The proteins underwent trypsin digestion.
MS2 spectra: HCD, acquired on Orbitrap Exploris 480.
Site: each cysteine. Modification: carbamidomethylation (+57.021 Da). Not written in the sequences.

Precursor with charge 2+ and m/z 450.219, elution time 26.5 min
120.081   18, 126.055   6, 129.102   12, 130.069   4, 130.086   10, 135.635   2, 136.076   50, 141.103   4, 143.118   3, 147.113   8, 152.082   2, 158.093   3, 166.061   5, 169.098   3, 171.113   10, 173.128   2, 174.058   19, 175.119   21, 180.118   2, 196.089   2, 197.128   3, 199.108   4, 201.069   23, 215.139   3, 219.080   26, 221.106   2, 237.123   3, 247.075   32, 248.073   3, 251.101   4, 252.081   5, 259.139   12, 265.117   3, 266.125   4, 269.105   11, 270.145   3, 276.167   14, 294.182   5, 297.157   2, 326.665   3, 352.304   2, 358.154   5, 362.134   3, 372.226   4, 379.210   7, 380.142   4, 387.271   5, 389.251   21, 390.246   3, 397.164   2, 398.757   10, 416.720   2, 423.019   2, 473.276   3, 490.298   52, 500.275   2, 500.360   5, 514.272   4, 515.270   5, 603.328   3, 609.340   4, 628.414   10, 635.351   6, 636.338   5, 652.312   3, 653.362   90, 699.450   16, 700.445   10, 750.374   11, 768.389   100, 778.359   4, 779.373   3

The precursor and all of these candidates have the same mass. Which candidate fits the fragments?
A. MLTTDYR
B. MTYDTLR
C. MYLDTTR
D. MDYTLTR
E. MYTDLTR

Candidate D: MDYTLTR. The b and y ions that match come to 2 for A, 3 for B, 3 for C, 7 for D and 4 for E.

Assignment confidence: near certain
Annotation: y_1 175.119 | y_2 276.167 | y_3 389.251 | y_4 490.298 | y_5 653.362 | y_6 768.389 | b_2 247.075 | y_1-NH3 158.093 | y_2-NH3 259.139 | y_3-NH3 372.226 | y_4-NH3 473.276 | y_5-H2O 635.351 | y_5-NH3 636.338 | y_6-H2O 750.374 | a_2 219.080 | internal TL-H2O 197.128 | internal TL 215.139 | internal YT-CO 237.123 | internal YT 265.117 | Imm-Y 136.076